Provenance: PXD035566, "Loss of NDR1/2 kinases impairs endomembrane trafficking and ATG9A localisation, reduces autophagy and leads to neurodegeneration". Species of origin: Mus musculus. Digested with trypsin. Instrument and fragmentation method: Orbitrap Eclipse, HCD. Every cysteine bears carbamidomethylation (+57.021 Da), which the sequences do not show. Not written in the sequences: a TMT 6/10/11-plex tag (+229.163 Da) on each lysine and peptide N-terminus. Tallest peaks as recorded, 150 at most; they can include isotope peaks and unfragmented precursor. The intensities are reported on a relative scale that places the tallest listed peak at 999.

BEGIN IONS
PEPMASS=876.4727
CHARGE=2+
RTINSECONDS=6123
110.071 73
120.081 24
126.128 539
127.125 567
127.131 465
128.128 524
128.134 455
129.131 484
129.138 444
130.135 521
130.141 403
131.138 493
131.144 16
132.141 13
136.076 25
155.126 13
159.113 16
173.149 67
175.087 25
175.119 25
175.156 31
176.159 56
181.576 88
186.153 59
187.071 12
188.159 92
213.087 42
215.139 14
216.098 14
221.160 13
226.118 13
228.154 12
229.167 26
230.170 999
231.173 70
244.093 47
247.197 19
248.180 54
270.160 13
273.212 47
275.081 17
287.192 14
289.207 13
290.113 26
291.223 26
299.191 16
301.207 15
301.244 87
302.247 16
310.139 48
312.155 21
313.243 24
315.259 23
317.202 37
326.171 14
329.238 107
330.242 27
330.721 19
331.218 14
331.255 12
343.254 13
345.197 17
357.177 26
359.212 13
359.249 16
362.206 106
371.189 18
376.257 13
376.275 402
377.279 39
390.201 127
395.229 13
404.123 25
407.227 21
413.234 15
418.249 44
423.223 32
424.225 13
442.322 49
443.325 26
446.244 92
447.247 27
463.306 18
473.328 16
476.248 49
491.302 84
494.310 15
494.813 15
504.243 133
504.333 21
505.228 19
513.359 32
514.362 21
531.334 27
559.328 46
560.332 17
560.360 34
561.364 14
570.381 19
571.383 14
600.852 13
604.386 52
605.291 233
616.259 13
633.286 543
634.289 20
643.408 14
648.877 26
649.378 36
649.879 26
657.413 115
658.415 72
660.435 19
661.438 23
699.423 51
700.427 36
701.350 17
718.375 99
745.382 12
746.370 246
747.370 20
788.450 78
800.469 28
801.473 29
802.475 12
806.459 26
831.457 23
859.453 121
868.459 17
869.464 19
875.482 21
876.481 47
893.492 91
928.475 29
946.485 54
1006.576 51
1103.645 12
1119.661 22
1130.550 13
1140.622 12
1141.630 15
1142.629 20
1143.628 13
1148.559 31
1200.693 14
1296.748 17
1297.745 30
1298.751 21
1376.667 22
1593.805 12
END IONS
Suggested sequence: CNEIISW(ox)LDK
Match probability: 90%
Not ruled out: none in contention
Mods: oxidation on W7
Formula: C72[13C]8H128N16[15N]2O23S
Calculated monoisotopic mass: 1750.9330 Da
Cleavages seen: 9 of 9
Observed mass: 1750.931 Da
Labelled peaks: 230.17 tag ion, 127.13 reporter ion, 633.29 b3+, 126.13 reporter ion, 128.13 reporter ion, 130.14 reporter ion, 131.14 reporter ion, 129.13 reporter ion, 127.13 reporter ion, 128.13 reporter ion, 129.14 reporter ion, 130.14 reporter ion, 376.28 y1+, 746.37 b4+, 605.29 a3+, 504.24 b2+, 390.20 b1+, 859.45 b5+, 362.21 a1+, 718.38 a4+, 893.49 y5+, 491.30 y2+, 788.45 y4-H2O+, 231.17 tag ion M+1, 946.49 b6+, 604.39 y3+, 1006.58 y6+, 476.25 a2+, 244.09 internal NE, 377.28 y1+ M+1, 1148.56 b7+, 928.48 b6-H2O+, 806.46 y4+, 290.11 internal SW(ox), 357.18 internal NEI, 831.46 a5+, 1376.67 b9+, 1119.66 y7+, 747.37 b4+ M+1, 634.29 b3+ M+1, 131.14 reporter ion, 359.25 y1-NH3+, 216.10 internal NE-CO, 616.26 b3-NH3+, 132.14 reporter ion M+1, 1130.55 b7-H2O+